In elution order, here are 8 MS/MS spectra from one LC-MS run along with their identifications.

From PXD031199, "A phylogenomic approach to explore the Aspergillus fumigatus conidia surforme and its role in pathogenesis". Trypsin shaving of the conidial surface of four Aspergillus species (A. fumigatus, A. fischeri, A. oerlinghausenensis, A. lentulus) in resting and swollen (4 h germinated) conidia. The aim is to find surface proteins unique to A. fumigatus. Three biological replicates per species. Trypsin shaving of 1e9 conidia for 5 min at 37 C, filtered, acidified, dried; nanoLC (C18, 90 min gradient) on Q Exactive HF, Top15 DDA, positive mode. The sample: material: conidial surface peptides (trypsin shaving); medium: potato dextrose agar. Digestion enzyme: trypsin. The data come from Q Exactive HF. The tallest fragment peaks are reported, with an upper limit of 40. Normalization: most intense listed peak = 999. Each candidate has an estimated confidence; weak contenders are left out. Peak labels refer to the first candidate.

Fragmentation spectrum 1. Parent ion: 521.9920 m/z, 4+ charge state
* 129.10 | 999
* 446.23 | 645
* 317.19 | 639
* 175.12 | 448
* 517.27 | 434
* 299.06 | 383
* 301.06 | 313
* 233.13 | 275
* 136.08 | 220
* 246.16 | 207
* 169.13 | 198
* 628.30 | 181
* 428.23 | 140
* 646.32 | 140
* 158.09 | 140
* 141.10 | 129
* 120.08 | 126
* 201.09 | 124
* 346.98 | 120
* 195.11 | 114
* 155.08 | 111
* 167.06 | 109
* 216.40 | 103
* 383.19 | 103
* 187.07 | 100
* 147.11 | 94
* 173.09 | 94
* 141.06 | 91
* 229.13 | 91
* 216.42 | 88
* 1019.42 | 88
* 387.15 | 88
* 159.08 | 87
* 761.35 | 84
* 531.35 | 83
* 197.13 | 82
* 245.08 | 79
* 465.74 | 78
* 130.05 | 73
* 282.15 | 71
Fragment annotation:
  175.12 y1 +R
  246.16 y2 +A
  317.19 y3 +A
  446.23 y4 +E
  517.27 y5 +A
  646.32 y6 +E
  1019.42 y9 +EED
  158.09 y1-NH3
  229.13 y2-NH3
  428.23 y4-H2O
  628.30 y6-H2O
  197.13 b2-CH4SO
  383.19 b4-CH4SO
  233.13 a2
  159.08 int(AD-CO)
  173.09 int(AE-CO)
  187.07 int(AD)
  201.09 int(AE)
  245.08 int(ED)
  387.15 int(ADAE)
  136.08 imm. Y
First choice: M(ox)LADAEKYKEEDEAEAAR
Chance of being right: 0.90
Mods: oxidation on M1; Molecular formula: C86H137N23O35S; Calculated mass: 2083.9368 Da; Matched intensity: 57%; Bond coverage: 7 of 17; Residues whose order the peaks leave open: M1-K9, E10-D12

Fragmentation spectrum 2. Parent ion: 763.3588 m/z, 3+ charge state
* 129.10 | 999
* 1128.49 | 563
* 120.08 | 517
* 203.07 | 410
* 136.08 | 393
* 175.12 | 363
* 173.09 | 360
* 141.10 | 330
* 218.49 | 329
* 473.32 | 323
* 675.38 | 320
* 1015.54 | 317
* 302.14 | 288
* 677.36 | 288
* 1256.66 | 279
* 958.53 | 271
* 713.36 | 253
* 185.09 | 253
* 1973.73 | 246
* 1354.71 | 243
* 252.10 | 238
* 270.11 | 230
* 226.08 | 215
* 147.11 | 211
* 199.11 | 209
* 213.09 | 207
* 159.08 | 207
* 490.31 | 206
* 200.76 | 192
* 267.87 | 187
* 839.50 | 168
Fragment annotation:
  175.12 y1 +R
  473.32 y4 +KIG
  675.38 y6 +SD
  958.53 y9 +PSV
  1256.66 y13
  677.36 y14++ +P
  203.07 b2 +SD
  302.14 b3 +V
First choice: SDVDGSATDSPGPSGPSVSDKIGR
Chance of being right: 0.90
Mods: none; Molecular formula: C92H150N28O40; Calculated mass: 2287.0564 Da; Matched intensity: 26%; Bond coverage: 8 of 23; Residues whose order the peaks leave open: S1-D2, D4-S10, G12-G15, P16-V18, S19-D20, K21-G23

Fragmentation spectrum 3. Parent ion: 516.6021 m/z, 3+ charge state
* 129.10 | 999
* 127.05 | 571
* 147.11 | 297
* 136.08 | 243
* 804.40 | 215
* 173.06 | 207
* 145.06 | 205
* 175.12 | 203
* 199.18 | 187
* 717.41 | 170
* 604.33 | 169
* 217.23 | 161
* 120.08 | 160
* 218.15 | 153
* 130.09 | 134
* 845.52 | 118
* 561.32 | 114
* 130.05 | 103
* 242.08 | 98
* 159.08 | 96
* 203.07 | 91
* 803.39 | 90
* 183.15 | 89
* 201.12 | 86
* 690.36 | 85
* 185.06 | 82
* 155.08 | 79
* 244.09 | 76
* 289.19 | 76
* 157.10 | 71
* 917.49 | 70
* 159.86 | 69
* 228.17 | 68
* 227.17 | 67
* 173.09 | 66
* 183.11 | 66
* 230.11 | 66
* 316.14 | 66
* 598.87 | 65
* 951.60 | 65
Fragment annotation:
  147.11 y1 +K
  218.15 y2 +A
  289.19 y3 +A
  604.33 y6 +SVE
  717.41 y7 +L
  845.52 y8 +K
  173.06 b2 +GD
  129.10 y1-H2O
  130.09 y1-NH3
  201.12 y2-NH3
  145.06 a2
First choice: GDDSGATVKLSVEAAK
Chance of being right: 0.90
Mods: none; Molecular formula: C64H110N18O26; Calculated mass: 1546.7839 Da; Matched intensity: 43%; Bond coverage: 7 of 15; Residues whose order the peaks leave open: G1-D2, D3-V8, S11-E13

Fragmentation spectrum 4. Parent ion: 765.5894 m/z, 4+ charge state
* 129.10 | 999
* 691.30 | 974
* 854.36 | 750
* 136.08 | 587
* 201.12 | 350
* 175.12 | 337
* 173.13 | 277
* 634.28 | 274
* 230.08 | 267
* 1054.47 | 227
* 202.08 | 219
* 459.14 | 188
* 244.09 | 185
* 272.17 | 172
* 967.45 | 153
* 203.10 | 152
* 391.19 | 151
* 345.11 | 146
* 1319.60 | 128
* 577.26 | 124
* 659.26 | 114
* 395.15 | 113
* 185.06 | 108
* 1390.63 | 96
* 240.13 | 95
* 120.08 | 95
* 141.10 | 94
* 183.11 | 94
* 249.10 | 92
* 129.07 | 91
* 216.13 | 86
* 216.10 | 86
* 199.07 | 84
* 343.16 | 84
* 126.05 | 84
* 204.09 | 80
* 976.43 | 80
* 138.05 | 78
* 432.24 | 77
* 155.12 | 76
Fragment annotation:
  175.12 y1 +R
  391.19 y3 +SE
  577.26 y5 +GE
  634.28 y6 +G
  691.30 y7 +G
  854.36 y8 +Y
  967.45 y9 +L
  1054.47 y10 +S
  1319.60 y12 +HQ
  1390.63 y13 +A
  201.12 b2 +LS
  659.26 b6
  183.11 b2-H2O
  173.13 a2
  202.08 int(SN)
  216.10 int(QS)
  230.08 int(ND)
  244.09 int(NE)
  343.16 int(NDI)
  345.11 int(DND)
  459.14 int(NDND)
  136.08 imm. Y
First choice: LSNDNDINEQEM(ox)IHAHQSLYGGGESER
Chance of being right: 0.90
Mods: oxidation on M12; Molecular formula: C124H191N39O50S; Calculated mass: 3058.3323 Da; Matched intensity: 69%; Bond coverage: 12 of 26; Residues whose order the peaks leave open: L1-S2, N3-D6, I7-H14, H16-Q17, G23-E24, S25-E26

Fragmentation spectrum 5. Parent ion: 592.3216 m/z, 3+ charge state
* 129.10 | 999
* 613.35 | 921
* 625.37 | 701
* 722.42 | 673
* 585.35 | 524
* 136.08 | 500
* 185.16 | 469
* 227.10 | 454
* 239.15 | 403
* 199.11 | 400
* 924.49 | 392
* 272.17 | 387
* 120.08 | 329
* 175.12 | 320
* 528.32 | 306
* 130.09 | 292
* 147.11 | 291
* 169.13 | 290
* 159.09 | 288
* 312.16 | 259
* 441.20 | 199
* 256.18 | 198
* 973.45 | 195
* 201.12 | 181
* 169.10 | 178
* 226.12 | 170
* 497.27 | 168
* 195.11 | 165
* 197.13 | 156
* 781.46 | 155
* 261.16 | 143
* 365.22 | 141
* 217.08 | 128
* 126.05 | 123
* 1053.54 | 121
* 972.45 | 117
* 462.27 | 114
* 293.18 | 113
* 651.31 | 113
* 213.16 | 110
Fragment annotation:
  147.11 y1 +K
  261.16 y2 +N
  528.32 y5 +PAV
  625.37 y6 +P
  722.42 y7 +P
  256.18 b2 +VR
  613.35 b5 +PPY
  924.49 b8 +PVD
  1053.54 b9 +E
  129.10 y1-H2O
  130.09 y1-NH3
  239.15 b2-NH3
  120.08 b2-NH3++
  585.35 a5
  169.10 int(PA)
  169.13 int(PV-CO)
  195.11 int(PP)
  197.13 int(PV)
  199.11 int(EP-CO)
  227.10 int(EP)
  312.16 int(PVD)
  365.22 int(PPAV)
  441.20 int(PVDE)
  136.08 imm. Y
First choice: VRPPYPVDEPPPAVNK
Chance of being right: 0.99
Mods: none; Molecular formula: C82H127N21O23; Calculated mass: 1773.9414 Da; Matched intensity: 74%; Bond coverage: 8 of 15; Residues whose order the peaks leave open: V1-R2, P3-Y5, P6-D8, P12-V14

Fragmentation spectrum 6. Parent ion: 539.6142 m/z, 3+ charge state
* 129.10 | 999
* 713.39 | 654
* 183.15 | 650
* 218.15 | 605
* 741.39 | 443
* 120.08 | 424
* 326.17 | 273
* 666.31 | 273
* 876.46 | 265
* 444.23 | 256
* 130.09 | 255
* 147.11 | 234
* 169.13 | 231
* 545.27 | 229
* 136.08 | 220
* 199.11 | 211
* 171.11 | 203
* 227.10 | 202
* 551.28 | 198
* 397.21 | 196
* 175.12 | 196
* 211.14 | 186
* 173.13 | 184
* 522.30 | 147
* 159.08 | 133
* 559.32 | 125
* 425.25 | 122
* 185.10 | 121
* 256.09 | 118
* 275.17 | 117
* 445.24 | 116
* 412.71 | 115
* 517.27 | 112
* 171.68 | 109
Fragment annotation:
  147.11 y1 +K
  218.15 y2 +A
  551.28 y5 +AFD
  666.31 y6 +D
  876.46 y8 +PI
  159.08 b2 +TG
  545.27 b5 +ERT
  741.39 b7 +PV
  129.10 y1-H2O
  130.09 y1-NH3
  713.39 a7
  326.17 int(PID)
  397.21 int(PIDA)
  120.08 imm. F
First choice: TGERTPVPIDAFDAK
Chance of being right: 0.99
Mods: none; Molecular formula: C71H113N19O24; Calculated mass: 1615.8206 Da; Matched intensity: 58%; Bond coverage: 7 of 14; Residues whose order the peaks leave open: T1-G2, E3-T5, P6-V7, P8-I9, A11-D13

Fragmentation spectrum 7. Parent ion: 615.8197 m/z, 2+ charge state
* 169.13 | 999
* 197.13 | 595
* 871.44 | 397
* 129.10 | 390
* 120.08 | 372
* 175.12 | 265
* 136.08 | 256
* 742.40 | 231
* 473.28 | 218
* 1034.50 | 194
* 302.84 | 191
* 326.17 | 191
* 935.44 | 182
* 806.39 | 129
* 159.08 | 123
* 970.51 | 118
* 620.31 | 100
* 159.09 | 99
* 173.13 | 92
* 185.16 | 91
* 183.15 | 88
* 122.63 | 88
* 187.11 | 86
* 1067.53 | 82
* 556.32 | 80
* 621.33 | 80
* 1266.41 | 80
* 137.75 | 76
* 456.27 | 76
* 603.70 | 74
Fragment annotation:
  175.12 y1 +R
  473.28 y4 +GLQ
  620.31 y5 +M(ox)
  806.39 y6 +W
  935.44 y7 +E
  1034.50 y8 +V
  197.13 b2 +VP
  556.32 y5-CH4SO
  742.40 y6-CH4SO
  871.44 y7-CH4SO
  970.51 y8-CH4SO
  169.13 a2
  326.17 int(PVE)
  159.09 imm. W
First choice: VPVEWM(ox)GLQR
Chance of being right: 0.99
Mods: oxidation on M6; Molecular formula: C55H87N15O15S; Calculated mass: 1229.6227 Da; Matched intensity: 63%; Bond coverage: 6 of 9; Residues whose order the peaks leave open: V1-P2, G7-Q9

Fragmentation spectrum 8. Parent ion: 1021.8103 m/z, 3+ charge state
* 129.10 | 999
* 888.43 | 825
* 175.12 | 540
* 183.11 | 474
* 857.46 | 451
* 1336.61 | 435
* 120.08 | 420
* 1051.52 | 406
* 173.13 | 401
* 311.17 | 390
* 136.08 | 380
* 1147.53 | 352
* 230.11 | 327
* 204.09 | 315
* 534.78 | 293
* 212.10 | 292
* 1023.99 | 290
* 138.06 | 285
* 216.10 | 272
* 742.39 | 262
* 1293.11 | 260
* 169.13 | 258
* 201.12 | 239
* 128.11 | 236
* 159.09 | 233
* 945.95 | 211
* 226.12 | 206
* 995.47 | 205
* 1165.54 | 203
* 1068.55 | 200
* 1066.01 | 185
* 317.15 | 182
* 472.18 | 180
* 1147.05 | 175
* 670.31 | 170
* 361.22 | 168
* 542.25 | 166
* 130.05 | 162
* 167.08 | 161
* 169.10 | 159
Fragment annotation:
  175.12 y1 +R
  361.22 y3 +SV
  857.46 y8
  1068.55 y10 +PN
  534.78 y10++
  742.39 y14++
  888.43 y16++ +YE
  945.95 y17++ +D
  995.47 y18++ +V
  1023.99 y19++ +G
  201.12 b2 +VT
  1051.52 y10-NH3
  183.11 b2-H2O
  311.17 b3-H2O
  173.13 a2
  212.10 int(NP)
  216.10 int(QS)
  230.11 int(TQ)
  317.15 int(TQS)
  120.08 imm. F
  136.08 imm. Y
First choice: VTQSGSFYM(ox)GVDYESTLNPNGPGRESVR
Chance of being right: 0.90
Mods: oxidation on M9; Molecular formula: C130H199N37O47S; Calculated mass: 3062.4040 Da; Matched intensity: 58%; Bond coverage: 10 of 27; Residues whose order the peaks leave open: V1-T2, Q3-M9, Y13-E14, S15-N18, P19-N20, G21-E25, S26-V27